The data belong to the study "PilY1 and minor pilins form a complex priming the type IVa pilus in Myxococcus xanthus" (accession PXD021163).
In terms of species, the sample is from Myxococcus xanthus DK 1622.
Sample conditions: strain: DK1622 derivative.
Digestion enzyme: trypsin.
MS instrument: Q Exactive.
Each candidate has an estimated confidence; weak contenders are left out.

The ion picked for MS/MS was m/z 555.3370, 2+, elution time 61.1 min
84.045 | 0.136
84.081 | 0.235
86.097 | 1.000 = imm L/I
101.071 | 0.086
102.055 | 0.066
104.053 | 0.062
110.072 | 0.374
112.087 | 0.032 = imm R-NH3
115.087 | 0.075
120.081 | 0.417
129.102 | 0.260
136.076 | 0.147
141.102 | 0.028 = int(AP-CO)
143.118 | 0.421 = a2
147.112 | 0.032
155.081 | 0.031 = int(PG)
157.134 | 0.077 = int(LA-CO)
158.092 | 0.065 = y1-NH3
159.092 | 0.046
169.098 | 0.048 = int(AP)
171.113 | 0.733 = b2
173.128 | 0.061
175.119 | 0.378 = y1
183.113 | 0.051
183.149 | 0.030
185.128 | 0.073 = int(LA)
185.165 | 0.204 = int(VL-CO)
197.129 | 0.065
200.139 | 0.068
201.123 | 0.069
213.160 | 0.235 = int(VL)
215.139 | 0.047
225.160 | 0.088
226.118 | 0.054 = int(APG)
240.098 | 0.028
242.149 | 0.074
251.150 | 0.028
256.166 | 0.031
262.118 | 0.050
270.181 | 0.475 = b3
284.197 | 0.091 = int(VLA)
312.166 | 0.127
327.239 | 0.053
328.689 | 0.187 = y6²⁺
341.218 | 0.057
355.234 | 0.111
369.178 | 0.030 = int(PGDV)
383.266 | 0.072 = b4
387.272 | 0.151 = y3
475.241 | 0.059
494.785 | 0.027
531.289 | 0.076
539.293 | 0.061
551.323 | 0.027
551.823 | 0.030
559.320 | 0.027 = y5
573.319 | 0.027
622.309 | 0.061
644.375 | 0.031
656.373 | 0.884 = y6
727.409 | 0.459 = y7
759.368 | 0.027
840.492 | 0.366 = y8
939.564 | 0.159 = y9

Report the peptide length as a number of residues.
11 amino acid residues.

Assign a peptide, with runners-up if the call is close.
AVVLAPGDVLR (prob. 99%)